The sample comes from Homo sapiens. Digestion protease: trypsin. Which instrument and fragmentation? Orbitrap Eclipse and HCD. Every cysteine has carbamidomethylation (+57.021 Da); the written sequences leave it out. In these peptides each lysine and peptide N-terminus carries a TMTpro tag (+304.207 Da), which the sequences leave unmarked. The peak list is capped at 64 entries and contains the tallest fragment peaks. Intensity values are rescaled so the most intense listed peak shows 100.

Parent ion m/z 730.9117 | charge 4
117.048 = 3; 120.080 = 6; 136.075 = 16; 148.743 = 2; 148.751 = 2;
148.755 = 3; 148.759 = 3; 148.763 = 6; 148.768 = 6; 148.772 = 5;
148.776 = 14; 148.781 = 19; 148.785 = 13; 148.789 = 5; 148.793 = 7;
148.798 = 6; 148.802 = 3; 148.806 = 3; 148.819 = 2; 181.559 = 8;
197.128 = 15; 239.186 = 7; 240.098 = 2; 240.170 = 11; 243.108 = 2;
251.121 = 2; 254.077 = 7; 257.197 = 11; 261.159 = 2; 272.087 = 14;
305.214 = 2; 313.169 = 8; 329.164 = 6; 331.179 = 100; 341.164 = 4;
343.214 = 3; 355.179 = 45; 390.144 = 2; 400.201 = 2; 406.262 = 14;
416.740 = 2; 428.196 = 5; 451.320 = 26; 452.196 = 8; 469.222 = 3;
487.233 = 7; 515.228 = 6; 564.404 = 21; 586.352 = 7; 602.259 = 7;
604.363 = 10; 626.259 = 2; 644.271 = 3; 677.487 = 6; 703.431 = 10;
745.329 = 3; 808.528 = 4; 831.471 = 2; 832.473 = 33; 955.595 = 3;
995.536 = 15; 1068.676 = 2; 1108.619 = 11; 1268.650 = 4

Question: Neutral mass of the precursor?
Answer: Evaluating 4 × (m/z − 1.00728) gives 2919.618 Da.

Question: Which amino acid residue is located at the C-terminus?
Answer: Lysine (K)

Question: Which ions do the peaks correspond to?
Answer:
m/z 451.320: y1+ +K
m/z 564.404: y2+ +L
m/z 677.487: y3+ +L
m/z 808.528: y4+ +M
m/z 955.595: y5+ +F
m/z 1068.676: y6+ +L
m/z 406.262: b1+ +T
m/z 604.363: b3+ +PT
m/z 703.431: b4+ +V
m/z 832.473: b5+ +E
m/z 995.536: b6+ +Y
m/z 1108.619: b7+ +I
m/z 1268.650: b8+ +C
m/z 586.352: b3-H2O+
m/z 390.144: int. CTQ
m/z 120.080: imm F
m/z 136.075: imm Y
m/z 305.214: whole tag

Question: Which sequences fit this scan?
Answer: TPTVEYICTQQNILFMLLK
Confidence in the match: secure

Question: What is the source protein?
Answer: Calcium-binding protein 39 (CAB39, Q9Y376), residues 114 to 132.